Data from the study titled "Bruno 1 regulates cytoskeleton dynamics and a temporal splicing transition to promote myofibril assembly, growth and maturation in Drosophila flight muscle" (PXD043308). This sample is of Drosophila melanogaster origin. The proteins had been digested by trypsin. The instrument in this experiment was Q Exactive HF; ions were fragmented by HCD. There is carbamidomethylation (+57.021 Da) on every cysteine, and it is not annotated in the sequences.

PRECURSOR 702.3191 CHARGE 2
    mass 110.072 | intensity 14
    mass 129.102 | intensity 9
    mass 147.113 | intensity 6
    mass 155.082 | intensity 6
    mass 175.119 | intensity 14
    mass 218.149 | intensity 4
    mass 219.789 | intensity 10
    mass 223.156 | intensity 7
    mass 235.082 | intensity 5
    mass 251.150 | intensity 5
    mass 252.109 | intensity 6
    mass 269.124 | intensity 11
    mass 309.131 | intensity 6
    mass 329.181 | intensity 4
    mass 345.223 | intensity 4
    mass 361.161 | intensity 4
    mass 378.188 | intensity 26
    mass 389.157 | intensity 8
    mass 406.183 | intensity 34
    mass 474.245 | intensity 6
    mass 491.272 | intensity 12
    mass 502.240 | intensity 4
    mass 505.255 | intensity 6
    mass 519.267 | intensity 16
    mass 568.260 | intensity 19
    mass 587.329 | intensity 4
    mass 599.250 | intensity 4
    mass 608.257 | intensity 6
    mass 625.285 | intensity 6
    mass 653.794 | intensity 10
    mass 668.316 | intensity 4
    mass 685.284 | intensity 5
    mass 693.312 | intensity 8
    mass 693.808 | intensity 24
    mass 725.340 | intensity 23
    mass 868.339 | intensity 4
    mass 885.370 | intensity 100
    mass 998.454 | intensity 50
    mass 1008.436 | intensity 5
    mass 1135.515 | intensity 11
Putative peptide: PGNHICGYCGLR
Est. probability: 0.99
Mods: only the fixed ones
Backbone bonds with an ion: 10 of 11
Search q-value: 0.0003
Protein match: NADH dehydrogenase [ubiquinone] iron-sulfur protein 6, mitochondrial (ND-13A, Q9VMU0)
Protein positions: 106-117
Protein's organism: Drosophila melanogaster
Order not fixed by the main ion series: G10-L11
Ions assigned:
  110.072 immonium H
  155.082 b2
  175.119 y1
  223.156 int(HI-CO)
  251.150 int(HI)
  252.109 int(NH)
  269.124 b3
  309.131 int(GNH)
  345.223 y3
  378.188 a4
  389.157 b4-NH3
  406.183 b4
  491.272 a5
  502.240 b5-NH3
  505.255 y4
  519.267 b5
  568.260 y9 2+
  625.285 y10 2+
  653.794 y11 2+
  668.316 y5
  693.312 p-H2O 2+
  693.808 p-NH3 2+
  725.340 y6
  868.339 y7-NH3
  885.370 y7
  998.454 y8
  1135.515 y9